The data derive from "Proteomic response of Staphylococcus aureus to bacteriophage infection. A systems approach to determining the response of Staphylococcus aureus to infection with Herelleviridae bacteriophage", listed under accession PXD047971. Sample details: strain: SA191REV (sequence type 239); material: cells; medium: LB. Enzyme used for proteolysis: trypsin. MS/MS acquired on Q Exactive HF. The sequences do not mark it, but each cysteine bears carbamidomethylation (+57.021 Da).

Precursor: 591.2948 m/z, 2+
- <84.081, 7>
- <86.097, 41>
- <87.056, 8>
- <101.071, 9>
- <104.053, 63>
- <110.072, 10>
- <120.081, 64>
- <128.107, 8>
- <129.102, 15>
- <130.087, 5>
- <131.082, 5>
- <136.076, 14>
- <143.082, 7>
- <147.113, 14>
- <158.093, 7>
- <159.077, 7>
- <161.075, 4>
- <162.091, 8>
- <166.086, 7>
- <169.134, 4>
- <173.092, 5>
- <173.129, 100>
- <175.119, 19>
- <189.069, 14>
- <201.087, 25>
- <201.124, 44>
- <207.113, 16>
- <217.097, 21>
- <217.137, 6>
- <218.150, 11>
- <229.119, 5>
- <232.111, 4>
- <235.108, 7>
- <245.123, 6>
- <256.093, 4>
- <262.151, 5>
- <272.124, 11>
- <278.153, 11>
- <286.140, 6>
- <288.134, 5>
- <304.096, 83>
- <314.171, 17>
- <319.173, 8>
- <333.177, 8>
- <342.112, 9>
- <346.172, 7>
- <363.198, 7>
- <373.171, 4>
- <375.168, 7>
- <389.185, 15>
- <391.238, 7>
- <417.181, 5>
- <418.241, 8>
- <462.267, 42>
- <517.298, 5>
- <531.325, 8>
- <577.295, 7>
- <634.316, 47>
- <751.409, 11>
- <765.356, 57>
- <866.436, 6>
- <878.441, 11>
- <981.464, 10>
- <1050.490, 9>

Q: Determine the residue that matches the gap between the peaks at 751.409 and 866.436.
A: gap=115.027; residue=aspartate (D); residue mass=115.027

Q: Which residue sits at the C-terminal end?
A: R = arginine.

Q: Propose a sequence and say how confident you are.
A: SLDDGYLVGSR
Confidence in the match: secure, 99%

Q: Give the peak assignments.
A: y1 (175.12) | y2 (262.15) | y3 (319.17) | y4 (418.24) | y5 (531.33) | y7 (751.41) | y8 (866.44) | y9 (981.46) | b2 (201.12) | y1-NH3 (158.09) | y2-NH3 (245.12) | a2 (173.13) | immonium L/I (86.10) | immonium Y (136.08)

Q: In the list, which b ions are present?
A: b2.